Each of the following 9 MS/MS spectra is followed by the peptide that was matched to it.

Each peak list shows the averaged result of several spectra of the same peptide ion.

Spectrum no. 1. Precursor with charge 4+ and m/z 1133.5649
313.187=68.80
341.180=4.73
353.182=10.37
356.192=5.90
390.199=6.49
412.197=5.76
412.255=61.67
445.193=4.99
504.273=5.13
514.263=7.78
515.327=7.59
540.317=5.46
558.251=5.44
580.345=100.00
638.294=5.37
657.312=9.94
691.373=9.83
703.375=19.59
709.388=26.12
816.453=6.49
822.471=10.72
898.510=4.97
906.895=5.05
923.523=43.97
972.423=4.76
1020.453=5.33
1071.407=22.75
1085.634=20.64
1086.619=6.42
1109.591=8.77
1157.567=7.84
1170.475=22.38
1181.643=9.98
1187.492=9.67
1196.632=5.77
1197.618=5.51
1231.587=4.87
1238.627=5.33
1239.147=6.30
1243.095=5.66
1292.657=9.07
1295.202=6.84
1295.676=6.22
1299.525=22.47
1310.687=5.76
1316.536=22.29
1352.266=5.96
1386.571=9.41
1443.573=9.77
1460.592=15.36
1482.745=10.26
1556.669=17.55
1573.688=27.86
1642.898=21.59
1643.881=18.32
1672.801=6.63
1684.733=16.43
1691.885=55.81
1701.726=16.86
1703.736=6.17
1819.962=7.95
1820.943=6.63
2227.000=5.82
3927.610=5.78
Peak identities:
ion	m/z
y(4)	412.26
y(6)	580.35
y(7)	709.39
y(8)	822.47
y(9)	923.52
y(10)	1109.59
y(11)	1196.63
y(12)	1310.69
y(16)	1691.89
y(17)	1819.96
y(24)(2+)	1238.63
y(25)(2+)	1295.20
b(6)	638.29
b(11)	1187.49
b(12)	1316.54
b(14)	1460.59
b(15)	1573.69
b(16)	1701.73
b(24)(2+)	1243.10
y(7)-H2O	691.37
y(12)-H2O	1292.66
b(10)-NH3	1071.41
b(11)-NH3	1170.48
b(12)-NH3	1299.53
b(13)-NH3	1386.57
b(14)-NH3	1443.57
b(15)-NH3	1556.67
b(16)-NH3	1684.73
b(17)-NH3(2+)	906.90
y(11) 13C	1197.62
y(24)(2+) 13C	1239.15
y(17) 13C	1820.94
Sequences that fit:
1. QSN(+0.98)GLHGDYDVESGLQQLLDGSGLQVKPLGNNSWTLEPAPAPK - high, 90%
PTMs: deamidation on N3
Elemental formula: C198H308N54O68
Explained intensity: 65%
Backbone bonds with an ion: 19 of 42
Source protein: Fe(3+) dicitrate transport protein FecA (fecA, P13036)

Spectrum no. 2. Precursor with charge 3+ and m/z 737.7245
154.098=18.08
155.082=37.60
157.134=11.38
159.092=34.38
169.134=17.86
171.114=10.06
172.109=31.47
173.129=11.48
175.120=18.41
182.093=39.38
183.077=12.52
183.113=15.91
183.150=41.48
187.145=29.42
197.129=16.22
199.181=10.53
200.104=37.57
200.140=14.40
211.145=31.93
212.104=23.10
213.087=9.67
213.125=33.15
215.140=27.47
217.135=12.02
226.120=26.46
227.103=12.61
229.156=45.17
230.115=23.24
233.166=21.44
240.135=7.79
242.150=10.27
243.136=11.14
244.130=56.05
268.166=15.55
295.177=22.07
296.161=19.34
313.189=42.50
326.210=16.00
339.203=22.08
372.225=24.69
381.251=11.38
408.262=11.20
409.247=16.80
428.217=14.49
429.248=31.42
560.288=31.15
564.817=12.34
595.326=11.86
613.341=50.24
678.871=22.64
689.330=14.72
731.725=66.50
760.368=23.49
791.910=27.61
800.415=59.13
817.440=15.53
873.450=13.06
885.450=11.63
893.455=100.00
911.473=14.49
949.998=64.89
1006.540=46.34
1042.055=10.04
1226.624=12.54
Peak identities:
ion	m/z
y(3)	372.23
y(4)	429.25
y(5)	560.29
y(6)	689.33
y(7)	760.37
y(8)	873.45
y(10)(2+)	564.82
y(12)(2+)	678.87
y(14)(2+)	800.42
y(15)(2+)	893.46
y(16)(2+)	950.00
y(17)(2+)	1006.54
y(18)(2+)	1042.06
b(2)	200.10
b(3)	313.19
y(11)-NH3	1226.62
b(2)-H2O	182.09
b(2)-NH3	183.08
b(3)-H2O	295.18
b(3)-NH3	296.16
b(4)-H2O	408.26
b(4)-NH3	409.25
b(5)-NH3	595.33
b(14)-H2O(2+)	817.44
b(16)-H2O(2+)	911.47
a(2)	172.11
p-H2O(3+)	731.73
int(GP)	155.08
int(PQ)	226.12
imm W	159.09
Sequences that fit:
1. QAILWQDLDRVLAEMGPQK - very high, 99%
PTMs: none
Elemental formula: C98H159N27O29S
Explained intensity: 56%
Backbone bonds with an ion: 13 of 18
Source protein: tRNA 5-carboxymethoxyuridine methyltransferase (cmoM, P36566)

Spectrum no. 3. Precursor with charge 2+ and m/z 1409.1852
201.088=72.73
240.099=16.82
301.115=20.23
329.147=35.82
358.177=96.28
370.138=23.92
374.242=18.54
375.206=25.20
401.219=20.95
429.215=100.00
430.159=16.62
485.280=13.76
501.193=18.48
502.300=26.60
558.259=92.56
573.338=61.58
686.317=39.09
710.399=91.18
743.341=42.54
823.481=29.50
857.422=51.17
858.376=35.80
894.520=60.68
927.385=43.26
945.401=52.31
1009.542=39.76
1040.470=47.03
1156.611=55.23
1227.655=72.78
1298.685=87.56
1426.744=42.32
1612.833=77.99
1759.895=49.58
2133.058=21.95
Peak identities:
ion	m/z
y(3)	374.24
y(4)	502.30
y(5)	573.34
y(6)	710.40
y(7)	823.48
y(8)	894.52
y(9)	1009.54
y(10)	1156.61
y(11)	1227.66
y(12)	1298.69
y(13)	1426.74
y(14)	1612.83
y(15)	1759.90
b(3)	358.18
b(4)	429.22
b(5)	558.26
b(6)	686.32
b(7)	743.34
b(8)	858.38
b(9)	945.40
y(4)-NH3	485.28
b(9)-H2O	927.39
b(10)-H2O	1040.47
a(4)	401.22
int(AE)	201.09
int(QGD)	301.12
int(AEQ)	329.15
int(EQGD)	430.16
Sequences that fit:
1. Q(-17.03)FVAEQGDSLFWQAAFDALHAQQVK - very high, 99%
PTMs: cyclisation to pyroglutamate on Q1
Elemental formula: C130H185N33O38
Explained intensity: 90%
Backbone bonds with an ion: 20 of 24
Source protein: 4-alpha-glucanotransferase (malQ, P15977)

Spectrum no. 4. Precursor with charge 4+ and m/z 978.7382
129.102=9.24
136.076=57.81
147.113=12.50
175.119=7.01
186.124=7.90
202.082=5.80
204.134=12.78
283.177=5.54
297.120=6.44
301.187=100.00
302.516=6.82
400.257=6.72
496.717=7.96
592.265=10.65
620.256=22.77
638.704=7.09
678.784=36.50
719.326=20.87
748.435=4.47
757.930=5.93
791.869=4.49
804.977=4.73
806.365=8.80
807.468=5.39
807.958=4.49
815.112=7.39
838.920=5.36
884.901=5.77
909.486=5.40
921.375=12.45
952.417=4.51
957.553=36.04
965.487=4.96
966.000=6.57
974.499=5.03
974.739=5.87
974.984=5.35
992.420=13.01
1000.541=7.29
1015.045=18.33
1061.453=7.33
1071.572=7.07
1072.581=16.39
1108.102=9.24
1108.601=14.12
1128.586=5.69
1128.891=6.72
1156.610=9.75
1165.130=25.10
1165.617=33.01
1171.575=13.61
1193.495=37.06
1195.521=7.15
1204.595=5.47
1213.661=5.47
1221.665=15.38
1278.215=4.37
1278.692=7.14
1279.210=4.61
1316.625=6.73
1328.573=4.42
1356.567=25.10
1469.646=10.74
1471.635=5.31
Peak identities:
ion	m/z
y(1)	147.11
y(2)	204.13
y(3)	301.19
y(4)	400.26
y(15)(2+)	748.44
y(16)(2+)	804.98
y(19)(2+)	957.55
y(19)(3+)	638.70
y(21)(2+)	1072.58
y(22)(2+)	1108.10
y(23)(2+)	1165.62
y(24)(3+)	815.11
y(25)(2+)	1278.69
b(3)	297.12
b(5)	620.26
b(6)	719.33
b(7)	806.37
b(8)	921.38
b(9)	992.42
b(9)(2+)	496.72
b(11)	1193.50
b(12)	1356.57
b(12)(2+)	678.78
b(13)	1469.65
b(14)(2+)	791.87
b(16)(2+)	884.90
b(32)(3+)	1128.89
b(33)(3+)	1171.58
b(34)(3+)	1204.60
y(1)-H2O	129.10
y(2)-H2O	186.12
y(3)-H2O	283.18
y(23)-H2O(2+)	1156.61
b(10)-H2O	1061.45
a(5)	592.27
a(12)	1328.57
p-NH3(4+)	974.50
int(SN)	202.08
imm Y	136.08
p-NH3(4+) 13C	974.74
p-NH3(4+) 13C2	974.98
y(22)(2+) 13C	1108.60
y(25)(2+) 13C	1279.21
Sequences that fit:
1. Q(-17.03)GQWHVSDASNYLLN(+0.98)ADDPAHIALRPSATSLAQVPGK - very high, 98%
PTMs: cyclisation to pyroglutamate on Q1 and deamidation on N15
Elemental formula: C172H263N49O56
Explained intensity: 80%
Backbone bonds with an ion: 20 of 36
Source protein: D-alanine--D-alanine ligase A (ddlA, P0A6J8)

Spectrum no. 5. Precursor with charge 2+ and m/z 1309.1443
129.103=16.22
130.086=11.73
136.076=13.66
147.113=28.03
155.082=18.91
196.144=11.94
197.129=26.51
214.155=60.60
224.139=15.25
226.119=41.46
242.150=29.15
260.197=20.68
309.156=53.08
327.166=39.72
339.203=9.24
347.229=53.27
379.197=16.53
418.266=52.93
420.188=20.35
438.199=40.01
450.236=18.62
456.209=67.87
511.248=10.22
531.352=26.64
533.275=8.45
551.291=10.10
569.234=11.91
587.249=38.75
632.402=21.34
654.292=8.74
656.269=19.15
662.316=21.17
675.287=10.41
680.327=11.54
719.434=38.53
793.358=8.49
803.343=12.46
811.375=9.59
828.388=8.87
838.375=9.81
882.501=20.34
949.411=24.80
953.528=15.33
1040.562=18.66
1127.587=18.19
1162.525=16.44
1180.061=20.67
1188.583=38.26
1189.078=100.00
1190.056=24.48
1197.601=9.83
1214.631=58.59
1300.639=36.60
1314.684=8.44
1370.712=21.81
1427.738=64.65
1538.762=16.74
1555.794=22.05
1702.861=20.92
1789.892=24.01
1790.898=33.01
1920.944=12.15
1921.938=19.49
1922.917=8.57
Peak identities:
ion	m/z
y(1)	147.11
y(2)	260.20
y(3)	347.23
y(4)	418.27
y(5)	531.35
y(6)	632.40
y(7)	719.43
y(8)	882.50
y(9)	953.53
y(10)	1040.56
y(11)	1127.59
y(12)	1214.63
y(14)	1370.71
y(15)	1427.74
y(16)	1555.79
y(17)	1702.86
y(18)	1789.89
y(19)	1920.94
y(24)(2+)	1188.58
b(2)	242.15
b(3)	339.20
b(8)	828.39
y(1)-H2O	129.10
y(1)-NH3	130.09
y(12)-NH3	1197.60
y(16)-NH3	1538.76
y(24)-NH3(2+)	1180.06
b(2)-H2O	224.14
b(4)-NH3	379.20
b(5)-NH3	450.24
b(6)-NH3	551.29
b(7)-NH3	680.33
b(8)-NH3	811.38
a(2)	214.16
p-NH3(2+)	1300.64
int(PG)	155.08
int(PGA)	226.12
int(PGAT)	327.17
int(SFQG)	420.19
int(PGATE)	456.21
int(PGATEM)	587.25
imm Y	136.08
y(24)(2+) 13C	1189.08
y(18) 13C	1790.90
y(19) 13C	1921.94
y(19) 13C2	1922.92
Sequences that fit:
1. QLPGATEMSFQGGVSSSAYSTLASLK - very high, 99%
PTMs: none
Elemental formula: C113H181N29O40S
Explained intensity: 80%
Backbone bonds with an ion: 20 of 25

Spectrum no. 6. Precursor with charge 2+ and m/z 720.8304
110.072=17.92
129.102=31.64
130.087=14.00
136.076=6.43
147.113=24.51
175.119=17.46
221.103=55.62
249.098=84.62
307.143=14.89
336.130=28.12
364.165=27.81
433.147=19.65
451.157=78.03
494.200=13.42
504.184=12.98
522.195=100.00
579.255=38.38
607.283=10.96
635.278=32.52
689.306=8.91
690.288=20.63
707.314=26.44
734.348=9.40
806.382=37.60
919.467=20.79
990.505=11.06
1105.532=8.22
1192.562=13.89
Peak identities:
ion	m/z
y(1)	147.11
y(2)	307.14
y(3)	364.17
y(5)	579.26
y(6)	707.31
y(7)	806.38
y(8)	919.47
y(9)	990.51
y(10)	1105.53
y(11)	1192.56
b(2)	249.10
b(3)	336.13
b(4)	451.16
b(5)	522.20
b(6)	635.28
b(7)	734.35
y(1)-H2O	129.10
y(1)-NH3	130.09
y(6)-H2O	689.31
y(6)-NH3	690.29
b(4)-H2O	433.15
b(5)-H2O	504.18
a(2)	221.10
a(5)	494.20
a(6)	607.28
imm H	110.07
Sequences that fit:
1. Q(-17.03)HSDALVQSQGC(+57.02)K - very high, 99%
PTMs: cyclisation to pyroglutamate on Q1 and carbamidomethylation on C12
Elemental formula: C58H93N19O22S
Explained intensity: 97%
Backbone bonds with an ion: 10 of 12
Source protein: Uncharacterized HTH-type transcriptional regulator YdcI (ydcI, P77171)

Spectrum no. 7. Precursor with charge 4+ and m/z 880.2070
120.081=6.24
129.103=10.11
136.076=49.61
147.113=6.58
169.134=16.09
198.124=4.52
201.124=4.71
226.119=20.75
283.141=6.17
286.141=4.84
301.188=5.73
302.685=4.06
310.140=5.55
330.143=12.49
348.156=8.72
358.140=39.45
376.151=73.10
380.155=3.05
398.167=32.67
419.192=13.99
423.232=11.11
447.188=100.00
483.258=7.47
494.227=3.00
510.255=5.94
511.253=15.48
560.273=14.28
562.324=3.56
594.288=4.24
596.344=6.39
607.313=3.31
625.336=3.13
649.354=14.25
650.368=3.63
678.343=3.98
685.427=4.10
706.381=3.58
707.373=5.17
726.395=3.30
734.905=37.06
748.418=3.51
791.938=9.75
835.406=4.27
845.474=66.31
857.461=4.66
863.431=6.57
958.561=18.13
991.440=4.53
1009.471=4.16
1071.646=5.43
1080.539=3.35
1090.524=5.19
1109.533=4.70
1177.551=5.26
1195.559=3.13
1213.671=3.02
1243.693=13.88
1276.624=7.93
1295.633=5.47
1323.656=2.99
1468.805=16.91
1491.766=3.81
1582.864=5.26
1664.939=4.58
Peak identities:
ion	m/z
y(1)	147.11
y(5)	562.32
y(6)	649.35
y(7)	748.42
y(8)	845.47
y(9)	958.56
y(10)	1071.65
y(12)	1243.69
y(14)	1468.81
y(14)(2+)	734.91
y(16)	1664.94
b(3)	376.15
b(4)	447.19
b(5)	560.27
y(1)-H2O	129.10
y(14)-NH3(2+)	726.40
b(3)-H2O	358.14
b(13)-H2O	1276.62
a(3)	348.16
a(4)	419.19
int(PQ-CO)	198.12
int(LS)	201.12
int(PQ)	226.12
int(PQG)	283.14
int(GDI)	286.14
int(PPD)	310.14
int(PQGD)	398.17
int(PPDL)	423.23
int(PPDLS)	510.26
int(PQGDI)	511.25
int(PVPQGD)	594.29
imm Y	136.08
y(6) 13C	650.37
Sequences that fit:
1. Q(-17.03)TYALPAPPDLSGGAGTSSVPVPQGDILPVSNSTLK - high, 90%
PTMs: cyclisation to pyroglutamate on Q1
Elemental formula: C156H249N39O53
Explained intensity: 79%
Backbone bonds with an ion: 13 of 35

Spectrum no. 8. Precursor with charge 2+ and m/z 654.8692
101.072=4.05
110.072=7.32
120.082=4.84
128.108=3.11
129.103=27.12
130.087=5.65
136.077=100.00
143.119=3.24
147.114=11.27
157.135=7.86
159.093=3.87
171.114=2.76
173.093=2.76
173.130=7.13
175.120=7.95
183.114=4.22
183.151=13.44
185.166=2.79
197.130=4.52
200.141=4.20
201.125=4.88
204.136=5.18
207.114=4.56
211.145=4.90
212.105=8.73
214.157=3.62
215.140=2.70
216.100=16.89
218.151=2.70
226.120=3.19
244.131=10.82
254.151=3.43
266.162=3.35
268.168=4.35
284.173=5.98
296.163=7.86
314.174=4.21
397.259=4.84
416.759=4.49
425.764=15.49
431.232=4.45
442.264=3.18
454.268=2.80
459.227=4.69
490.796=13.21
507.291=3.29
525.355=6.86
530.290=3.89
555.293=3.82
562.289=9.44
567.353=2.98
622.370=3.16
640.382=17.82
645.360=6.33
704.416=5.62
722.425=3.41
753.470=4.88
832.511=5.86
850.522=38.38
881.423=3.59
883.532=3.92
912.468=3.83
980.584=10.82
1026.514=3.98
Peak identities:
ion	m/z
y(1)	147.11
y(2)	284.17
y(3)	397.26
y(4)	525.36
y(5)	640.38
y(6)	753.47
y(7)	850.52
y(7)(2+)	425.76
b(3)	296.16
b(4)	459.23
y(1)-H2O	129.10
y(1)-NH3	130.09
y(2)-H2O	266.16
b(2)-H2O	207.11
a(2)	197.13
a(3)	268.17
a(4)	431.23
int(PI-CO)	183.15
int(PI)	211.15
int(N(+0.98)K)	244.13
int(PIN(+0.98)K)	454.27
int(PIN(+0.98)KL)	567.35
int(PIN(+0.98)KLH)	704.42
imm H	110.07
imm Y	136.08
Sequences that fit:
1. Q(-17.03)LAYPIN(+0.98)KLHK - very high, 99%
PTMs: cyclisation to pyroglutamate on Q1 and deamidation on N7
Elemental formula: C62H97N15O16
Explained intensity: 61%
Backbone bonds with an ion: 8 of 10
Source protein: Small ribosomal subunit protein bS6 (rpsF, P02358)

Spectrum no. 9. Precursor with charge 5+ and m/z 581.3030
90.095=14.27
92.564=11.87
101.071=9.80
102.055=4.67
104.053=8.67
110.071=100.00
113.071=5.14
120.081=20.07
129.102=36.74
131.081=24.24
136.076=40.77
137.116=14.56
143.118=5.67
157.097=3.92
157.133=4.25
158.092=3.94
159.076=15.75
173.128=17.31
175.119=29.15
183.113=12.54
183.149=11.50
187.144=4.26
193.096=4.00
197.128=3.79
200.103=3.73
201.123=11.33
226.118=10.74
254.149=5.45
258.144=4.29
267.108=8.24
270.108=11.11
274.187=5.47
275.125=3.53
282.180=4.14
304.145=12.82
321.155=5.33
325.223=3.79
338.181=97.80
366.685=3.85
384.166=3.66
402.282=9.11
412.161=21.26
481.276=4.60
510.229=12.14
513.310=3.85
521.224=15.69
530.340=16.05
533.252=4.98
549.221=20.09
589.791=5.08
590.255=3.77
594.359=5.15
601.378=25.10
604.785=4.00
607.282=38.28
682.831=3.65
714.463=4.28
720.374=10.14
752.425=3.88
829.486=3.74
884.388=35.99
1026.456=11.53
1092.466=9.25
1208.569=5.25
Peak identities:
ion	m/z
y(1)	175.12
y(2)	274.19
y(3)	402.28
y(4)	530.34
y(5)	601.38
y(6)	714.46
y(7)	829.49
b(3)	412.16
b(4)	549.22
y(1)-NH3	158.09
y(4)-NH3	513.31
a(3)	384.17
a(4)	521.22
int(PLA)	282.18
imm Q	101.07
imm H	110.07
imm F	120.08
imm Y	136.08
Sequences that fit:
1. Q(-17.03)YHHPLAIHLDHHTKFDDIAQKVR - high, 90%
PTMs: cyclisation to pyroglutamate on Q1
Elemental formula: C132H196N40O35
Explained intensity: 38%
Backbone bonds with an ion: 9 of 23
Source protein: D-tagatose-1,6-bisphosphate aldolase subunit GatY (gatY, P0C8J6)

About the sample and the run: Organism(s): Escherichia coli. Fragmentation used: HCD.